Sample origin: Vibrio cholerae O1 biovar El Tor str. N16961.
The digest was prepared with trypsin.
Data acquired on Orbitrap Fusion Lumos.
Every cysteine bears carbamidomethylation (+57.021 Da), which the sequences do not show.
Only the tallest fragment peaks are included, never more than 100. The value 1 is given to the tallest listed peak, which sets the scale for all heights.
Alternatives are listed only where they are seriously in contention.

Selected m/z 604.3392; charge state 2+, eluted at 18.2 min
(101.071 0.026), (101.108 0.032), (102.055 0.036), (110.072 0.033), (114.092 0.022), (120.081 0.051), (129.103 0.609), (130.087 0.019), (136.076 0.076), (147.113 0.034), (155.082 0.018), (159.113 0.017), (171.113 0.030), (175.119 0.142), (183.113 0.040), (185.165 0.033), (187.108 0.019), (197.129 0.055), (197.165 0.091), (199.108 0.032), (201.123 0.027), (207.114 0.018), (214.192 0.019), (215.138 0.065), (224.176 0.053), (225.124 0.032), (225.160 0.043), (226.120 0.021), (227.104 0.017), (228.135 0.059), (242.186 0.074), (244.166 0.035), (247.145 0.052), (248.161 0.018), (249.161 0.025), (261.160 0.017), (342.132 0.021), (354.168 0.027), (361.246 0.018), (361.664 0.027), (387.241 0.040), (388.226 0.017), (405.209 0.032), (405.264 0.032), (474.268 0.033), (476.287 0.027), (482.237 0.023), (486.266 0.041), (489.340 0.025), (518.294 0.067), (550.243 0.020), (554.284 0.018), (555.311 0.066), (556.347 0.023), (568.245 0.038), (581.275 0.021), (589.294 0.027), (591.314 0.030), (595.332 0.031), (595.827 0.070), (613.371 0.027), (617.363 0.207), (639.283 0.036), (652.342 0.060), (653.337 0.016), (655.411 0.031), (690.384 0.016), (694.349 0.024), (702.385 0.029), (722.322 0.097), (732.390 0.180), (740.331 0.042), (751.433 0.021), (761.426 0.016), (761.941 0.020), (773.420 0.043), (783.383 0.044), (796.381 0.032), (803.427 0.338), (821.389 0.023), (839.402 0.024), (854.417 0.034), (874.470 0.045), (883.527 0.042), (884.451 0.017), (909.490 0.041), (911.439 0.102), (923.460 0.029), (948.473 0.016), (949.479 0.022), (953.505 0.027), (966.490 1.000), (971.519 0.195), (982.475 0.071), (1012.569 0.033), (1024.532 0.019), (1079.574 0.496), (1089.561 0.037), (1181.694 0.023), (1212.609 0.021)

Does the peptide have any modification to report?
Modifications to report: none.

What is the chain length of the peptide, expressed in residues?
Number of residues: 10.

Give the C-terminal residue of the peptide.
Arginine (R).

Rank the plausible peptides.
KLYADVLTER (99%)

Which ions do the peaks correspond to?
a1 (101.108) | immonium E (102.055) | immonium Y (136.076) | y1 (175.119) | LT-H2O internal (197.129) | a2 (214.192) | LT internal (215.138) | b2-H2O (224.176) | b2-NH3 (225.160) | b2 (242.186) | b3-H2O (387.241) | b3-NH3 (388.226) | y3 (405.209) | b4 (476.287) | y4 (518.294) | b5 (591.314) | p-H2O 2+ (595.332) | p-NH3 2+ (595.827) | y5 (617.363) | b6 (690.384) | y6 (732.390) | y7 (803.427) | y8-H2O (948.473) | y8 (966.490) | y9 (1079.574)
Likely also present: GAVAGAMGISYGR, 2+, precursor 605.31. Ions: b3 (228.135) | y4 (482.237) | y6 (652.342) | y7 (783.383) | y8 (854.417) | y9 (911.439) | y10 (982.475)